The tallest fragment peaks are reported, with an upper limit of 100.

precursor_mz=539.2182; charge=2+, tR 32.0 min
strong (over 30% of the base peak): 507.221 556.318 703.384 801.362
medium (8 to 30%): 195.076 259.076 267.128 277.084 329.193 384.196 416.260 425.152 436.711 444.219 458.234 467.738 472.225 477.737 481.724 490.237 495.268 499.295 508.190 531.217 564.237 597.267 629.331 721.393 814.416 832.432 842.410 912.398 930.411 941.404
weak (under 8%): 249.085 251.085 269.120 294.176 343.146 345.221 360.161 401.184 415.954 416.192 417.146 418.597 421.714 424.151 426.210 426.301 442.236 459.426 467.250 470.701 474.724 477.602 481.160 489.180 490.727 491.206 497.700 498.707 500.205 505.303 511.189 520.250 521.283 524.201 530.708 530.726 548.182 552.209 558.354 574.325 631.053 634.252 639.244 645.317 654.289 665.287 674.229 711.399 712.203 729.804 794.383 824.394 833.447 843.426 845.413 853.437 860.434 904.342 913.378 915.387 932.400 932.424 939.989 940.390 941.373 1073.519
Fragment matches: y3 = 345.221 | y4 = 416.260 | y5 = 597.267 | y6 = 654.289 | y7 = 801.362 | y7²⁺ = 401.184 | y8 = 930.411 | b2 = 277.084 | b3 = 424.151 | y5-H3PO4 = 499.295 | y6-H3PO4 = 556.318 | y7-H3PO4 = 703.384 | y8-H3PO4 = 832.432 | y8-H2O = 912.398 | y8-NH3 = 913.378 | b2-H2O = 259.076 | a2 = 249.085 | prec-H3PO4²⁺ = 490.237 | prec-CH4SO²⁺ = 507.221 | prec-NH3²⁺ = 530.708
Possible peptides: {"M[Oxidation]EFGT[Phospho]AGLR": "99%"}
PTMs: oxidation on M1 and phosphorylation on T5; Formula: C42H69N12O17PS; Calculated mass: 1076.4362 Da; Mass error: -13.3 ppm; Explained intensity: 44%; Cleavages seen: 6 of 8; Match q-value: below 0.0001; Order not shown by the fragments: G7-R9

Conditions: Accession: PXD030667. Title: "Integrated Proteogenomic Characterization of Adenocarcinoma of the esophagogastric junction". The analysed material came from Homo sapiens. Tissue ground in liquid nitrogen, Triton X-100 lysis, TCA precipitation, trypsin digestion; IMAC phosphopeptide enrichment for phosphoproteome; nanoElute nanoLC on 25 cm C18 column, timsTOF Pro in PASEF mode. Protein cleavage by trypsin.